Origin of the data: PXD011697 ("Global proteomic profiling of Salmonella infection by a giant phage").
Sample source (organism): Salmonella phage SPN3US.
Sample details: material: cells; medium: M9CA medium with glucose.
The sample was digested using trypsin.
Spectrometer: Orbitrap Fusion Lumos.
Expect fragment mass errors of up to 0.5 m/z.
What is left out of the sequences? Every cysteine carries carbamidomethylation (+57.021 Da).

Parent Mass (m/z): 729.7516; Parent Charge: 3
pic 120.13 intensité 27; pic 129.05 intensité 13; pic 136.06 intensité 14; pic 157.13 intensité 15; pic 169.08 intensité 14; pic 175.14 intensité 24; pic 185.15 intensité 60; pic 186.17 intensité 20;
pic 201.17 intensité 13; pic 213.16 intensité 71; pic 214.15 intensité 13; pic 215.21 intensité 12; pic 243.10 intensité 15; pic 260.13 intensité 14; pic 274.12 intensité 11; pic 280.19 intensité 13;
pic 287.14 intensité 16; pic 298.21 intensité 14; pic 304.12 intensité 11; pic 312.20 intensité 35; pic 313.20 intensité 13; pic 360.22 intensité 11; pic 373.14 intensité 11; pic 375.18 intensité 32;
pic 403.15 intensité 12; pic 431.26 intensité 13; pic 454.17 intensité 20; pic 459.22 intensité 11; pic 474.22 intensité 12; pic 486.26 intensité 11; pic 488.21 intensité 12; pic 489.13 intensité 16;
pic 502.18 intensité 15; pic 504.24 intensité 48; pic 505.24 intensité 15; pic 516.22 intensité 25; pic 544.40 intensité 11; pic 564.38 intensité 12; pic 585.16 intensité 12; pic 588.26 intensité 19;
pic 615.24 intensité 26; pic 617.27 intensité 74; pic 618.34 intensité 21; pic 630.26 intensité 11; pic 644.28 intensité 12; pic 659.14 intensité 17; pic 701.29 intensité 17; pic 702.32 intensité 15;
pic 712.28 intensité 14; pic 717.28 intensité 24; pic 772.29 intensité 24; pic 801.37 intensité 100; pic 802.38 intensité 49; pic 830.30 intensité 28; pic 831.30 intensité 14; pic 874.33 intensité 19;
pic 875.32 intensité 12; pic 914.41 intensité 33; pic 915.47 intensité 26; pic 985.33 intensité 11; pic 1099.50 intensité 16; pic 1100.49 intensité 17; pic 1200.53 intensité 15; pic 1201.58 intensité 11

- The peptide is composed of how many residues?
  21 residues.

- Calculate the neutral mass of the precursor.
  Neutral mass: 2186.233 Da; formula: (m/z − 1.00728) × 3.

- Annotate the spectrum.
  175.14 (y1); 274.12 (y2); 375.18 (y3); 504.24 (y4); 617.27 (y5); 801.37 (y7); 914.41 (y8); 1099.50 (y10); 1200.53 (y11); 213.16 (b2); 312.20 (b3); 459.22 (b4); 516.22 (b5); 615.24 (b6); 874.33 (b9); 712.28 (y6-H2O); 564.38 (b12-H2O++); 185.15 (a2); 431.26 (a4); 120.13 (immonium F); 505.24 (y4 M+1); 618.34 (y5 M+1); 802.38 (y7 M+1); 875.32 (b9 M+1); 1201.58 (y11 M+1)

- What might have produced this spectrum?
  IVVFGVSGDITGQLALLETVR, 0.99